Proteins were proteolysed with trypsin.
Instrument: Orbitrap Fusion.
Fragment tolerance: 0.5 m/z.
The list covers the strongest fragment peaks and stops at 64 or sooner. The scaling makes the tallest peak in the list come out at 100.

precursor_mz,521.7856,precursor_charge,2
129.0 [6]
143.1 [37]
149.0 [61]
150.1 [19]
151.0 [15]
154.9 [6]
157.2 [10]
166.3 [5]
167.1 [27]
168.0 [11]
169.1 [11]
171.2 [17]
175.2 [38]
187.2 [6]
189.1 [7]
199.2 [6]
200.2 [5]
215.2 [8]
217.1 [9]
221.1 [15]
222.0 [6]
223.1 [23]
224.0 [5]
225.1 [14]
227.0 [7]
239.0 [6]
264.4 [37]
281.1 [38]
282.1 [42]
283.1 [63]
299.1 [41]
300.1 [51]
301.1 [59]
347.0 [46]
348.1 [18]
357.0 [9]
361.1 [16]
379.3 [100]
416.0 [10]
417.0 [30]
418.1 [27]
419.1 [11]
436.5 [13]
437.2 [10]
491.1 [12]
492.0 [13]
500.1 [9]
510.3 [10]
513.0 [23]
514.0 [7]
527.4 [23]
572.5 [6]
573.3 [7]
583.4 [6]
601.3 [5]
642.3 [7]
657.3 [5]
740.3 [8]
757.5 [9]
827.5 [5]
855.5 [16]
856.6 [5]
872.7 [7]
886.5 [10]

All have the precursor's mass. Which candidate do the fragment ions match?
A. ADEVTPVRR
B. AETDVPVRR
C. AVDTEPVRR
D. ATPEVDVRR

It is C, AVDTEPVRR. For the b and y ions, the match counts are 5 for A, 4 for B, 8 for C and 1 for D.

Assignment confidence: probable, 90%
Annotated peaks: 143.1 a2, 157.2 y1-H2O, 171.2 b2, 175.2 y1, 264.4 y4(2+), 379.3 y6(2+), 510.3 y4-NH3, 513.0 parent-H2O(2+), 527.4 y4, 740.3 y6-NH3, 757.5 y6, 855.5 y7-NH3, 856.6 y7-NH3 isotope, 872.7 y7